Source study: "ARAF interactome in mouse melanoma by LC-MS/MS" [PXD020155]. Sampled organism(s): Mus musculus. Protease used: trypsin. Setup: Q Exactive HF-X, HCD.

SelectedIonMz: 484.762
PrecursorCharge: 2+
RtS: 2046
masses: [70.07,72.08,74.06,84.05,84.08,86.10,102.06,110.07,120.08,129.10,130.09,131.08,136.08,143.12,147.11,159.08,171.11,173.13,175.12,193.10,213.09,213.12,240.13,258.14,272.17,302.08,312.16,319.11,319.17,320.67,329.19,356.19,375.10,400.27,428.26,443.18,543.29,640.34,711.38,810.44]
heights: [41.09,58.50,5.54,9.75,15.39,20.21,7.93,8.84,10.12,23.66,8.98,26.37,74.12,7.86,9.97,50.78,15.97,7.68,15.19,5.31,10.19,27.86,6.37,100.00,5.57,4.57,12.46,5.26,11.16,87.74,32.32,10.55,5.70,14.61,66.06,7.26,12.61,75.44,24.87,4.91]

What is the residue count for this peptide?
A total of 10 residues.

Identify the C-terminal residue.
Arginine (R)

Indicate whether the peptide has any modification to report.
No, there is none to report.

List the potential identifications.
SAVAPDVPGR
Confidence: confident

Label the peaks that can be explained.
175.12  y1
329.19  y3
428.26  y4
543.29  y5
320.67  y6²⁺
711.38  y7
356.19  y7²⁺
159.08  b2
258.14  b3
312.16  y3-NH3
240.13  b3-H2O
131.08  a2
143.12  int. AV-CO
171.11  int. AV
213.09  int. PD
70.07  immonium P
72.08  immonium V

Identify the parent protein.
Uridine-cytidine kinase-like 1 (Uckl1, Q91YL3), residues 17 to 26.

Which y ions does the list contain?
y1, y3, y4, y5, y6 and y7.

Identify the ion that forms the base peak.
The ion b3 gives the peak at m/z 258.14; it corresponds to the first 3 residues (SAV), charge 1+.

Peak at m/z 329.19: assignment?
The ion at m/z 329.19 is y3, corresponding to the last 3 residues (PGR), charge 1+.